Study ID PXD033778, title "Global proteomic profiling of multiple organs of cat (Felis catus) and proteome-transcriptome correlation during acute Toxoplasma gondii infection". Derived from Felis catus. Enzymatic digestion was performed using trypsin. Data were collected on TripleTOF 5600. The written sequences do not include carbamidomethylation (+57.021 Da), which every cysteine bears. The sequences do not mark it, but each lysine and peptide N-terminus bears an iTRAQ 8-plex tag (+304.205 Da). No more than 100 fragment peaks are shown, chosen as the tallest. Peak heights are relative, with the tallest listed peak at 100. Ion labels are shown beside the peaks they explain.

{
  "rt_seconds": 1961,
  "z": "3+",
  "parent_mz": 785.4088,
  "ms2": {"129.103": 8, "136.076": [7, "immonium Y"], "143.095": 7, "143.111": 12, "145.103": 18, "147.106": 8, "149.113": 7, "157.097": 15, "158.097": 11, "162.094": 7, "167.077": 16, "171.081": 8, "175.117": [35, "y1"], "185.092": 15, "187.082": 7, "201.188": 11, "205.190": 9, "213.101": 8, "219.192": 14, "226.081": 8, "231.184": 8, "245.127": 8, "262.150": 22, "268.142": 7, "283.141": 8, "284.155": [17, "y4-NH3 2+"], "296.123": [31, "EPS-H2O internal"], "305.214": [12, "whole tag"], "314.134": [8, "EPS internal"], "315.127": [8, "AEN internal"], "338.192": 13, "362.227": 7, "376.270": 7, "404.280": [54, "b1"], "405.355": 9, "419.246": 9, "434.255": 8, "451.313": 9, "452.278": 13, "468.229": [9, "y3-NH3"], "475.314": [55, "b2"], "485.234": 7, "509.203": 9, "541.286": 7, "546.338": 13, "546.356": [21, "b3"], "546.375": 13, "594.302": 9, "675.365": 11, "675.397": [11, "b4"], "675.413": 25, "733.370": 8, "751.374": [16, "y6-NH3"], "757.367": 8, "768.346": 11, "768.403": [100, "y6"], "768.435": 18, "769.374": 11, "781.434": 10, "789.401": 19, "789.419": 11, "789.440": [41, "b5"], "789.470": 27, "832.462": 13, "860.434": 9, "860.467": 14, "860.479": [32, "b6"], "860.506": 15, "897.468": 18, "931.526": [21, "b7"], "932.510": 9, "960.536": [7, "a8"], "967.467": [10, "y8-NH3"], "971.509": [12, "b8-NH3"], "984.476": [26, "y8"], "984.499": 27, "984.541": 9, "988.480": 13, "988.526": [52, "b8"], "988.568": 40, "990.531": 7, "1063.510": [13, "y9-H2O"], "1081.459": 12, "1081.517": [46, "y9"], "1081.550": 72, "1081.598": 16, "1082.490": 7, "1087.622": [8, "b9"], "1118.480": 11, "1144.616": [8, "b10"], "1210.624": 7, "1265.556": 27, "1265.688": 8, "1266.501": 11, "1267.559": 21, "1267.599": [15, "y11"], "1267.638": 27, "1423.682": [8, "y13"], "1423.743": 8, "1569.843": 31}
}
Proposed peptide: VAAENAAGVGEPSEPSVFYR, 90%
Modifications: only the fixed ones
Formula: C97[13C]7H160N27[15N]O34
Precursor error: +8.0 ppm
Matched intensity: 41%
Backbone bonds with an ion: 14 of 19
From protein: Titin (TTN, A0ABI8A553)
Location: 27119-27138
Organism: Felis catus
Precursor neutral mass: 2353.205 Da
Stretches of unproven order: S13-E14, P15-Y19